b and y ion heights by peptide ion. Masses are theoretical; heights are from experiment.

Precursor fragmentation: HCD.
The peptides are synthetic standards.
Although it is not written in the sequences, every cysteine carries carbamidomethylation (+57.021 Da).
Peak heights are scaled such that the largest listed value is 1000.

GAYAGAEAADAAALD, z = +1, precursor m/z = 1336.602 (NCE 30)
1. <292.129, 215> b3
2. <363.166, 488> b4
3. <491.225, 328> b6
4. <620.267, 638> b7
5. <691.305, 1000> b8
6. <762.342, 573> b9
7. <877.369, 544> b10
8. <948.406, 560> b11
9. <1019.443, 426> b12
10. <1090.480, 249> b13

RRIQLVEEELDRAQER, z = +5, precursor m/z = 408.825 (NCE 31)
1. <157.108, 16> b2²⁺
2. <175.119, 198> y1
3. <213.650, 12> b3²⁺
4. <256.173, 3> b6³⁺
5. <277.680, 318> b4²⁺
6. <296.495, 16> y7³⁺
7. <304.162, 46> y2
8. <313.210, 7> b2
9. <330.183, 347> y5²⁺
10. <334.222, 426> b5²⁺
11. <383.756, 525> b6²⁺
12. <385.216, 4> b9³⁺
13. <387.696, 673> y6²⁺
14. <426.294, 25> b3
15. <432.220, 48> y3
16. <444.238, 1000> y7²⁺
17. <448.277, 721> b7²⁺
18. <496.255, 15> y12³⁺
19. <503.257, 113> y4
20. <508.760, 325> y8²⁺
21. <512.799, 472> b8²⁺
22. <573.281, 110> y9²⁺
23. <577.320, 132> b9²⁺
24. <637.802, 16> y10²⁺
25. <667.436, 19> b5
26. <766.505, 6> b6
27. <895.547, 5> b7

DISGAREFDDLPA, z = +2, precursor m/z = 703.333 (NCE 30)
1. <187.108, 1000> y2
2. <229.118, 25> b2
3. <300.192, 15> y3
4. <316.150, 6> b3
5. <496.228, 3> b9²⁺
6. <553.741, 10> b10²⁺
7. <600.310, 7> b6
8. <729.353, 4> b7
9. <876.421, 11> b8
10. <991.448, 68> b9
11. <1090.516, 7> y10
12. <1106.475, 486> b10
13. <1177.548, 21> y11
14. <1219.559, 378> b11